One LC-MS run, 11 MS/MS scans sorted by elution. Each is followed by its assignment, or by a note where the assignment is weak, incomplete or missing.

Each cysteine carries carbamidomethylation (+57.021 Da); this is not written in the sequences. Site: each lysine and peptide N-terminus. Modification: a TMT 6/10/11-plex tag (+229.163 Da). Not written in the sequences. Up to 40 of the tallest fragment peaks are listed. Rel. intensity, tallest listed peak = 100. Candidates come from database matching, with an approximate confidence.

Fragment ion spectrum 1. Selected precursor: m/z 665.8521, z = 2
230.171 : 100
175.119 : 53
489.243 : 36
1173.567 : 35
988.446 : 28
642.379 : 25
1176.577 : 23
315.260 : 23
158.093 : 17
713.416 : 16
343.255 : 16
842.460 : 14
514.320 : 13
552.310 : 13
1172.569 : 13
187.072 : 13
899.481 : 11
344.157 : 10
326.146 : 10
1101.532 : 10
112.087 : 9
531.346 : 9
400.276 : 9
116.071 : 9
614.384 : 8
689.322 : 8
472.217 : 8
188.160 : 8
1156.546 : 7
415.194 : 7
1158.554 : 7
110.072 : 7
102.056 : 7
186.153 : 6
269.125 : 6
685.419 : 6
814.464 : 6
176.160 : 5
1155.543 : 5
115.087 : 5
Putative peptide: IGNQAEGAGER
Confidence: 0.99
Other candidates: -
Modified residues: only the fixed ones
Source protein: Poly(rC)-binding protein 4 (Pcbp4, P57724)
Protein's organism: Mus musculus
Observed mass: 1329.690 Da
Ion assignments:
mz,ion
102.056,imm E
112.087,imm R-NH3
158.093,y1-NH3
175.119,y1
187.072,int(EG)
230.171,intact tag
315.260,a1
343.255,b1
344.157,y3-NH3
400.276,b2
415.194,y4-NH3
472.217,y5-NH3
489.243,y5
514.320,b3
614.384,a4
642.379,b4
685.419,a5
689.322,y7
713.416,b5
814.464,a6
842.460,b6
899.481,b7
988.446,y10

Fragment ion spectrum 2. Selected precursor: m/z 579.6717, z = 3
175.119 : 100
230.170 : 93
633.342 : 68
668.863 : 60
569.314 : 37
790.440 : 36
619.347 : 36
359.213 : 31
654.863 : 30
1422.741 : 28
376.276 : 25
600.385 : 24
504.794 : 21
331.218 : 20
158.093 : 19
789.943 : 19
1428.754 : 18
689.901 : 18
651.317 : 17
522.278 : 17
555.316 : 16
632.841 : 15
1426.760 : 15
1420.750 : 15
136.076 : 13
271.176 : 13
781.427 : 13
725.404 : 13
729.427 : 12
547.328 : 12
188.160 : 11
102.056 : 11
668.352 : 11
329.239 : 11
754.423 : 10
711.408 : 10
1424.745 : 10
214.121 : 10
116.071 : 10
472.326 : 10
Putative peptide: EYEKEQALIR
Confidence: 0.99
Other candidates: -
Modified residues: only the fixed ones
Source protein: Titin (Ttn, A2ASS6)
Protein's organism: Mus musculus
Observed mass: 1735.993 Da
Ion assignments:
mz,ion
102.056,imm E
136.076,imm Y
158.093,y1-NH3
175.119,y1
230.170,intact tag
271.176,y2-NH3
331.218,a1
359.213,b1
472.326,y4
504.794,b4++
522.278,b2
569.314,b5++
600.385,y5
633.342,b6++
651.317,b3
668.863,b7++
689.901,y9++
725.404,b8++
729.427,y6

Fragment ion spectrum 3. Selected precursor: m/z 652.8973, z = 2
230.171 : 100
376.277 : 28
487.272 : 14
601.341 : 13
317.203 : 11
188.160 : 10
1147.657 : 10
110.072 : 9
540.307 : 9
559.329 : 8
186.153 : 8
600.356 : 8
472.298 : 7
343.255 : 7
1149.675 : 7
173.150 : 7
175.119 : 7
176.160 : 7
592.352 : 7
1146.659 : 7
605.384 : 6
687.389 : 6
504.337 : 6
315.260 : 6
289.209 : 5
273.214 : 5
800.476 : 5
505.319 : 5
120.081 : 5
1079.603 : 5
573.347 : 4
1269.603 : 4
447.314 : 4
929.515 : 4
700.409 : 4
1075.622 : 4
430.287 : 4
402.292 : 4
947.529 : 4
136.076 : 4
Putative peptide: LEEVTGAK
Confidence: 0.99
Other candidates: -
Modified residues: only the fixed ones
Source protein: 2-(3-amino-3-carboxypropyl)histidine synthase subunit 2 (Dph2, Q9CR25)
Protein's organism: Mus musculus
Observed mass: 1303.780 Da
Ion assignments:
mz,ion
230.171,intact tag
315.260,a1
343.255,b1
376.277,y1
430.287,y2-NH3
447.314,y2
472.298,b2
504.337,y3
573.347,a3
601.341,b3
605.384,y4
700.409,b4
929.515,b7

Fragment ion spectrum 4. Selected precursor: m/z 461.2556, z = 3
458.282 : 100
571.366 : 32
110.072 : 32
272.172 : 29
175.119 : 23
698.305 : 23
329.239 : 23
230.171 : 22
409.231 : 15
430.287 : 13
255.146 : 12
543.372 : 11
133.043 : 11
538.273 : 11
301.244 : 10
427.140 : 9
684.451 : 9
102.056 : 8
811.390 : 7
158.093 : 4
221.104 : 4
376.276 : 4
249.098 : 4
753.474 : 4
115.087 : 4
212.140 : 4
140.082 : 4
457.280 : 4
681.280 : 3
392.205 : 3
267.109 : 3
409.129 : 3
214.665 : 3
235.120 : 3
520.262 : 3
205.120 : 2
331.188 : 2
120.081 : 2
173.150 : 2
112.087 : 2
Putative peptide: VEILCEHPR
Confidence: 0.99
Other candidates: -
Modified residues: only the fixed ones
Source protein: Galectin-related protein (Lgalsl, Q8VED9)
Protein's organism: Mus musculus
Observed mass: 1380.745 Da
Ion assignments:
mz,ion
102.056,imm E
110.072,imm H
112.087,imm R-NH3
133.043,imm C(cam)
158.093,y1-NH3
175.119,y1
205.120,y3++
230.171,intact tag
235.120,int(HP)
249.098,int(EH-H2O)
255.146,y2-NH3
267.109,int(EH)
272.172,y2
301.244,a1
329.239,b1
392.205,y3-NH3
409.129,int(CEH-H2O)
409.231,y3
427.140,int(CEH)
430.287,a2
458.282,b2
520.262,y4-H2O
538.273,y4
543.372,a3
571.366,b3
681.280,y5-NH3
684.451,b4
698.305,y5
811.390,y6

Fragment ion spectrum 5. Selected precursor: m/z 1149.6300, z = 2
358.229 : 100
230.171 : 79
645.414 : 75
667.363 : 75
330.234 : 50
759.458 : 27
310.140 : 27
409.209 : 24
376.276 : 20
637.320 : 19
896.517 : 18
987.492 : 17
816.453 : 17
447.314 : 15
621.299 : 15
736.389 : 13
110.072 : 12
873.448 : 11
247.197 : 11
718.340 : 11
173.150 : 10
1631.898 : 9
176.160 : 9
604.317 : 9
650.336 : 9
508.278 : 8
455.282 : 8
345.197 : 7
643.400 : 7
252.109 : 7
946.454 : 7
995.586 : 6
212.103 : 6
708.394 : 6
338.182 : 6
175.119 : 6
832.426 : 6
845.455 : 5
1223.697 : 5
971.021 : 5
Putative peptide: QPPDPPVDVEVHNPTAK
Confidence: 0.99
Other candidates: -
Modified residues: only the fixed ones
Source protein: Titin (Ttn, A2ASS6)
Protein's organism: Mus musculus
Observed mass: 2297.245 Da
Ion assignments:
mz,ion
110.072,imm H
212.103,int(NP)
230.171,intact tag
252.109,int(HN)
310.140,int(PPD)
330.234,a1
358.229,b1
376.276,y1
409.209,int(DPPV)
447.314,y2
455.282,b2
508.278,int(PPVDV)
637.320,int(PPVDVE)
645.414,y4
650.336,b4-NH3
667.363,b4
759.458,y5
816.453,y13++
896.517,y6
971.021,y16++
995.586,y7
1223.697,y9
1631.898,y13

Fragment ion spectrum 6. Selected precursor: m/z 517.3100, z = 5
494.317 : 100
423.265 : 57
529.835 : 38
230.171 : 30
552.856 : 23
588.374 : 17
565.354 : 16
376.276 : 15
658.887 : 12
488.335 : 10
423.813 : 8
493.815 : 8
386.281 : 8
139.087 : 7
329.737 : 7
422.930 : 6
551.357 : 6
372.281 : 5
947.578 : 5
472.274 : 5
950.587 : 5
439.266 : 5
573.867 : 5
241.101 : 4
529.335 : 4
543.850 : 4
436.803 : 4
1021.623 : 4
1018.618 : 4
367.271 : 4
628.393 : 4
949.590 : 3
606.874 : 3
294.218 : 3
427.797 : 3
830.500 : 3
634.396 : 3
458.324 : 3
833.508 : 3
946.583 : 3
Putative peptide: KAITDAAM[+15.9949]MAEELKK
Confidence: 0.50
Other candidates: KAITDAAMM[+15.9949]AEELKK [0.45]
The fragments leave the site open.
Observed mass: 2581.514 Da
Ion assignments for the leading candidate:
mz,ion
230.171,intact tag
294.218,b1++
329.737,b2++
367.271,y2++
376.276,y1
386.281,b3++
423.813,y3++
427.797,b4-H2O++
436.803,b4++
488.335,y4++
494.317,b5++
529.835,b6++
543.850,y5-H2O++
552.856,y5++
565.354,b7++
588.374,y6++

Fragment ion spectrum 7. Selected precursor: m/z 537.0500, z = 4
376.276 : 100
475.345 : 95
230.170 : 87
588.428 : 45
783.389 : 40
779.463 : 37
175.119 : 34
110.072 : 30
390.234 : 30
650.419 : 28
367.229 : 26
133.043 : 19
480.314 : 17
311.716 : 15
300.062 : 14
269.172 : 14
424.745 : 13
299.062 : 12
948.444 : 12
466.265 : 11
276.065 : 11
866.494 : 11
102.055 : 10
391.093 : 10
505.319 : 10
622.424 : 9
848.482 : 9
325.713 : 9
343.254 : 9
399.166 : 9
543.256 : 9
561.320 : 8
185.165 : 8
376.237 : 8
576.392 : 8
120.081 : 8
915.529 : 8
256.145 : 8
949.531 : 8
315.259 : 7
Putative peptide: HLGLESTCDDSIIVK
Confidence: 0.99
Other candidates: -
Modified residues: only the fixed ones
Source protein: Hexokinase-2 (Hk2, O08528)
Protein's organism: Mus musculus
Observed mass: 2144.171 Da
Ion assignments:
mz,ion
102.055,imm E
110.072,imm H
133.043,imm C(cam)
230.170,intact tag
269.172,b3++
276.065,int(CD)
325.713,b4++
367.229,b1
376.276,y1
390.234,b5++
391.093,int(CDD)
424.745,b6-H2O++
475.345,y2
480.314,b2
588.428,y3
622.424,a4
650.419,b4
779.463,b5
848.482,b6-H2O
866.494,b6
949.531,b7-H2O

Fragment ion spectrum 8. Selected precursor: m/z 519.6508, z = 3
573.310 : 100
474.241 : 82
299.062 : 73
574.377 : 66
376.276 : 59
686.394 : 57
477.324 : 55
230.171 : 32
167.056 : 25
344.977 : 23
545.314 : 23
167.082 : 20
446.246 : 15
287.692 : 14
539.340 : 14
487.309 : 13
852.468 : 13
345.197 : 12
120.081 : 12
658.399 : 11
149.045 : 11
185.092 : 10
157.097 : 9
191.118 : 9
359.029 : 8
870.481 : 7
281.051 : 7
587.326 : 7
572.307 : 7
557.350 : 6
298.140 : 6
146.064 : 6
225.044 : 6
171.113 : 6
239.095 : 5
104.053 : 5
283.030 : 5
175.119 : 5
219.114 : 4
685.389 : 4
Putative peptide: DEVIPSLPTK
Confidence: 0.99
Other candidates: -
Modified residues: only the fixed ones
Source protein: Mimecan (Ogn, Q62000)
Protein's organism: Mus musculus
Observed mass: 1555.931 Da
Ion assignments:
mz,ion
157.097,int(PS-CO)
167.082,int(PS-H2O)
185.092,int(PS)
230.171,intact tag
287.692,y3++
345.197,b1
376.276,y1
446.246,a2
474.241,b2
477.324,y2
545.314,a3
557.350,y3-NH3
573.310,b3
574.377,y3
658.399,a4
686.394,b4
852.468,b6-H2O
870.481,b6

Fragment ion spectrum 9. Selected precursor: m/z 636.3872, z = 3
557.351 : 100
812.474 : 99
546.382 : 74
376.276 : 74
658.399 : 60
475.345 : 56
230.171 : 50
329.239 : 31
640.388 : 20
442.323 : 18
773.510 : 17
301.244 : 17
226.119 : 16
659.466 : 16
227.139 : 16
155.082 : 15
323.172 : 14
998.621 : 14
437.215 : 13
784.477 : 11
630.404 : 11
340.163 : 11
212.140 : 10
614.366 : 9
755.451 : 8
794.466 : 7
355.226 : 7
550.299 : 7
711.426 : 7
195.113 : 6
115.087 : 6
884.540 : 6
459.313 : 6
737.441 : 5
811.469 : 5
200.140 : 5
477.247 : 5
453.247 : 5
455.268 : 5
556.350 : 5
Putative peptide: VLDTPGPPQNLAVK
Confidence: 0.99
Other candidates: -
Modified residues: only the fixed ones
Source protein: Titin (Ttn, A2ASS6)
Protein's organism: Mus musculus
Observed mass: 1906.140 Da
Ion assignments:
mz,ion
155.082,int(PG)
195.113,int(PP)
226.119,int(PQ)
230.171,intact tag
301.244,a1
323.172,int(PPQ)
329.239,b1
340.163,int(PQN)
376.276,y1
437.215,int(PPQN)
442.323,b2
453.247,int(PQNL)
475.345,y2
477.247,int(PGPPQ)
546.382,y3
550.299,int(PPQNL)
557.351,b3
630.404,a4
640.388,b4-H2O
658.399,b4
659.466,y4
737.441,b5-H2O
755.451,b5
773.510,y5
784.477,a6
794.466,b6-H2O
812.474,b6
884.540,y6-NH3
998.621,y7

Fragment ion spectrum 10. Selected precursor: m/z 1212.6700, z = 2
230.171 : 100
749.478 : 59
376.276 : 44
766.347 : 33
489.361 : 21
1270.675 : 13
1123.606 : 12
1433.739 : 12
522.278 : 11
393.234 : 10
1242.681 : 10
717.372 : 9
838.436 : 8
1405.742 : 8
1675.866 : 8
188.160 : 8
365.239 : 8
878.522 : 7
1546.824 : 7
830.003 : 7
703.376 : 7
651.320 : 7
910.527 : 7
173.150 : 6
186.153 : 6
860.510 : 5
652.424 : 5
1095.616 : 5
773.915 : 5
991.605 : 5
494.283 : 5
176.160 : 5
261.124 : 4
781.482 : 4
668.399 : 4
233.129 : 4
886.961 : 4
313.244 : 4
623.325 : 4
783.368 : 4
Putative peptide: YEEDKFYLEPYLK
Confidence: 0.99
Other candidates: -
Modified residues: only the fixed ones
Source protein: Cytochrome b-c1 complex subunit 7 (Uqcrb, Q9D855)
Protein's organism: Mus musculus
Observed mass: 2423.325 Da
Ion assignments:
mz,ion
230.171,intact tag
233.129,int(PY-CO)
261.124,int(PY)
365.239,a1
376.276,y1
393.234,b1
489.361,y2
494.283,a2
522.278,b2
623.325,a3
651.320,b3
652.424,y3
668.399,int(KFY)
717.372,b7++
749.478,y4
766.347,b4
773.915,b8++
781.482,int(KFYL)
830.003,y9++
838.436,b9++
860.510,y5-H2O
878.522,y5
886.961,b10++
991.605,y6
1095.616,a5
1123.606,b5
1242.681,a6
1270.675,b6
1405.742,a7
1433.739,b7
1546.824,b8
1675.866,b9

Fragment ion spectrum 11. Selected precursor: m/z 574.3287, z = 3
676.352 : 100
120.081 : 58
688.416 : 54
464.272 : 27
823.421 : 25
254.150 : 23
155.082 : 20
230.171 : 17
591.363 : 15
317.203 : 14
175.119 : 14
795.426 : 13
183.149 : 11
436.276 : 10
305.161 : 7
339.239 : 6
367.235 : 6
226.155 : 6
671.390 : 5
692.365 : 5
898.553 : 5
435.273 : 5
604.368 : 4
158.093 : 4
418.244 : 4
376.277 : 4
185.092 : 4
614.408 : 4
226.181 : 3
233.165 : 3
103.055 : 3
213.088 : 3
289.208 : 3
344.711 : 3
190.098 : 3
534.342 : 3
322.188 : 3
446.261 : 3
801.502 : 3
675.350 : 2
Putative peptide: SFPDFPIPGVLFR
Confidence: 0.99
Other candidates: -
Modified residues: only the fixed ones
Source protein: Adenine phosphoribosyltransferase (Aprt, P08030)
Protein's organism: Mus musculus
Observed mass: 1719.964 Da
Ion assignments:
mz,ion
120.081,imm F
155.082,int(PG)
158.093,y1-NH3
175.119,y1
185.092,int(PD-CO)
213.088,int(PD)
230.171,intact tag
254.150,int(PGV)
289.208,a1
305.161,y2-NH3
317.203,b1
322.188,y2
344.711,y6++
367.235,int(IPGV)
418.244,y3-NH3
435.273,y3
436.276,a2
446.261,b2-H2O
464.272,b2
534.342,y4
591.363,y5
671.390,y6-NH3
676.352,b4
688.416,y6
795.426,a5
801.502,y7
823.421,b5
898.553,y8

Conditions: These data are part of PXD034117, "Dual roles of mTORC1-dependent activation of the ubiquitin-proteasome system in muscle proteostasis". The analysed material came from Mus musculus. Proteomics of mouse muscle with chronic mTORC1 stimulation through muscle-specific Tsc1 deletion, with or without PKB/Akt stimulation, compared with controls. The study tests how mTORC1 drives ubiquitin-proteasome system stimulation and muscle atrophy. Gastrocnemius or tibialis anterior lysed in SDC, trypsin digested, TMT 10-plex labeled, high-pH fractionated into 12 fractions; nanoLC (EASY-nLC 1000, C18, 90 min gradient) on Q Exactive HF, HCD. Conditions of this sample: material: skeletal muscle. The protein sample was treated with trypsin for digestion. The mass spectrometer used for acquisition was Q Exactive HF.